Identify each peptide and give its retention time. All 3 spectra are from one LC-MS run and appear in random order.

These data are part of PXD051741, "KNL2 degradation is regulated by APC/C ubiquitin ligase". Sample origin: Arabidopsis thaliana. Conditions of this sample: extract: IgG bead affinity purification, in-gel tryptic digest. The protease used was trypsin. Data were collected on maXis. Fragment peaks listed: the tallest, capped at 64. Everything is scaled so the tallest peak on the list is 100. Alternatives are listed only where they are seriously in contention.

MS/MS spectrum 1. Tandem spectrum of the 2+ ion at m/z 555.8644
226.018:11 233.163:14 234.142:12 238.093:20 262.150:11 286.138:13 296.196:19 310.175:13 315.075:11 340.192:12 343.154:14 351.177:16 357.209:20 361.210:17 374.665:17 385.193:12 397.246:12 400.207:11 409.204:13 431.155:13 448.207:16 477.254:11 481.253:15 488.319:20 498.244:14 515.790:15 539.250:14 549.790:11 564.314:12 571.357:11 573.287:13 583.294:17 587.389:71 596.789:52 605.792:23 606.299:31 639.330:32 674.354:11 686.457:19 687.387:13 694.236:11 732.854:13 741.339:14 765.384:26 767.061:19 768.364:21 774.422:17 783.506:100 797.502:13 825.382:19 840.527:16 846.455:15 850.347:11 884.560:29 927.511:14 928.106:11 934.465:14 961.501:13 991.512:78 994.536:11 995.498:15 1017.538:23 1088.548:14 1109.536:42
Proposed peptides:
#1 LLTPVVLISR (near certain, 99%)
Fragment assignments: 262.150 (y2+) | 488.319 (y4+) | 587.389 (y5+) | 686.457 (y6+) | 783.506 (y7+) | 884.560 (y8+)
Elution time: 50.4 minutes

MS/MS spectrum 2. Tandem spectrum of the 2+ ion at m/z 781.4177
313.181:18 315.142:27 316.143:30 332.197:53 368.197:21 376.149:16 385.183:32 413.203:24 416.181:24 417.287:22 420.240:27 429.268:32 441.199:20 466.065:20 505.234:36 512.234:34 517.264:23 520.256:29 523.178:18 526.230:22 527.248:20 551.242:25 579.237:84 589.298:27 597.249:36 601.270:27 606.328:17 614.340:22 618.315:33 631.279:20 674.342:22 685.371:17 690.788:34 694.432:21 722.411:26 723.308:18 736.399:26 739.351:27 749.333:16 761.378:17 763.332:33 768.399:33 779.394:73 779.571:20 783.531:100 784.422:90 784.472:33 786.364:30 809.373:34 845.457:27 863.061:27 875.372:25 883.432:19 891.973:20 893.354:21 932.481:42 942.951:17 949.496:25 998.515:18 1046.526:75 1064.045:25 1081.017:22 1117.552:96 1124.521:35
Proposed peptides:
#1 LAFIANSVQIADGSR (near certain, 99%)
Fragment assignments: 332.197 (b3+) | 416.181 (y4-H2O+) | 505.234 (y5+) | 618.315 (y6+) | 845.457 (y8+) | 932.481 (y9+) | 1046.526 (y10+) | 1117.552 (y11+)
Elution time: 46.4 minutes

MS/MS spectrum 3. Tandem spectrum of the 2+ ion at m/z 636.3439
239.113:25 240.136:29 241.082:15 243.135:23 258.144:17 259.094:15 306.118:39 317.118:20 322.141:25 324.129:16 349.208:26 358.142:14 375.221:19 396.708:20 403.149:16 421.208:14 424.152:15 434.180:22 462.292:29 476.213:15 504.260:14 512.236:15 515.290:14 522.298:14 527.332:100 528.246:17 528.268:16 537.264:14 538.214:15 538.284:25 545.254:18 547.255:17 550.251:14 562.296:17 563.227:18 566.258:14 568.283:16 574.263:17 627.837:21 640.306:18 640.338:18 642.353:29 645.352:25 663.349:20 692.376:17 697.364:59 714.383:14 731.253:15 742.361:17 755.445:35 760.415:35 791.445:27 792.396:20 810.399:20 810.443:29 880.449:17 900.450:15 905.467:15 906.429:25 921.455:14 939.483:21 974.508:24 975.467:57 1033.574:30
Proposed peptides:
#1 HTELVTELTTK (near certain, 99%)
Fragment assignments: 239.113 (b2+) | 349.208 (y3+) | 462.292 (y4+) | 562.296 (b5-H2O+) | 627.837 (precursor-NH3++) | 663.349 (b6-H2O+) | 692.376 (y6+) | 791.445 (y7+) | 792.396 (b7-H2O+) | 810.399 (b7+) | 905.467 (b8-H2O+) | 1033.574 (y9+)
Elution time: 26.4 minutes